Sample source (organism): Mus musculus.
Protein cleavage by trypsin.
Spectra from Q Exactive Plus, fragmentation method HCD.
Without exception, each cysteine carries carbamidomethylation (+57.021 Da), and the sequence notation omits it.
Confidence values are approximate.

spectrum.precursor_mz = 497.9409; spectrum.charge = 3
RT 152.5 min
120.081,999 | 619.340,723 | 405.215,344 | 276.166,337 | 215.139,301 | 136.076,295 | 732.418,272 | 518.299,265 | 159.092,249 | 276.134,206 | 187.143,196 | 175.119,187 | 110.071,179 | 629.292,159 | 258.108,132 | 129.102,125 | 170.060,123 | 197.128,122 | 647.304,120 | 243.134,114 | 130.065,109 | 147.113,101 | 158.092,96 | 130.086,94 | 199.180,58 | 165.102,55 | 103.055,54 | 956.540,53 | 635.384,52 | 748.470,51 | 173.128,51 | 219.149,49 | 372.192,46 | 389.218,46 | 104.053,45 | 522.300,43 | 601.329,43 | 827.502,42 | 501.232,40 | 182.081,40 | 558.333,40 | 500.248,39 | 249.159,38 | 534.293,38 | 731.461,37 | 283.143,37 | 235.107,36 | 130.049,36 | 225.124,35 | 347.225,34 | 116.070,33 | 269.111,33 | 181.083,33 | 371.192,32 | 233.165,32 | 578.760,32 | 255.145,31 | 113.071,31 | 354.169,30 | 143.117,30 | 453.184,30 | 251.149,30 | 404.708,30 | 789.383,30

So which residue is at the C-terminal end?
Arginine (R)

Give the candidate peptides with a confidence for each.
ELFQELLTLETR (confidence 99%)

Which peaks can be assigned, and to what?
imm F	120.081
y1-NH3+	158.092
y1+	175.119
a2+	215.139
b2-H2O+	225.124
b2+	243.134
internal QE	258.108
internal FQ	276.134
y2+	276.166
internal QEL	371.192
b3-H2O+	372.192
internal LFQ	389.218
b4-H2O+	500.248
b4-NH3+	501.232
y5-H2O+	601.329
y5+	619.340
b5-H2O+	629.292
b5+	647.304
y6+	732.418
y7-H2O+	827.502
y8-H2O+	956.540

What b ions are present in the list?
b2 and b5.

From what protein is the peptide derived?
GTP-binding protein Di-Ras1 (Diras1, Q91Z61), residues 159 to 170.